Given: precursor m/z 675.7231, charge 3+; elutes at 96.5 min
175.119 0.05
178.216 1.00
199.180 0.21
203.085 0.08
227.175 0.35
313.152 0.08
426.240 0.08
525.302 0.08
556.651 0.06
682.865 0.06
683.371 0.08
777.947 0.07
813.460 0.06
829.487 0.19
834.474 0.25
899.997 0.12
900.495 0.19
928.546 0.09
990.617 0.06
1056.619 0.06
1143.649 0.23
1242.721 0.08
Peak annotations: 175.119 is y1 | 199.180 is a2 | 227.175 is b2 | 313.152 is internal-PSQ | 525.302 is internal-PSQLV | 556.651 is y14^3 | 829.487 is y6 | 834.474 is y14^2 | 899.997 is y15^2 | 900.495 is y15^2 M+1 | 928.546 is y7 | 1056.619 is y8 | 1143.649 is y9 | 1242.721 is y10
Proposed peptides:
* LLMPSQLVSQVGK(+114.04)ELLR (prob. 99%)
Mods: a diglycine remnant of ubiquitin on K13 | Formula: C89H157N25O26S | Theoretical neutral mass: 2024.1452 Da | Error: +1.1 ppm | Explained intensity: 58% | Backbone bonds with an ion: 8 of 16 | Source protein: DNA damage-inducible transcript 4 protein (DDIT4, Q9NX09) | Residues: 117-133 | Taxon: Homo sapiens | Order taken from the database: P4-L7, G12-L16

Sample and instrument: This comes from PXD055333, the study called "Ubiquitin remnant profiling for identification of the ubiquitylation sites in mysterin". The specimen is from Homo sapiens. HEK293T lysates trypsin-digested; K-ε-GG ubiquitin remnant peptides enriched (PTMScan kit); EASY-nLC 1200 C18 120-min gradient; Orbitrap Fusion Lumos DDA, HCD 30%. Experimental condition: strain: HEK293T; material: cells; extract: K-ε-GG ubiquitin remnant peptide enrichment. Digest: trypsin. Spectra from Orbitrap Fusion Lumos, fragmentation method HCD.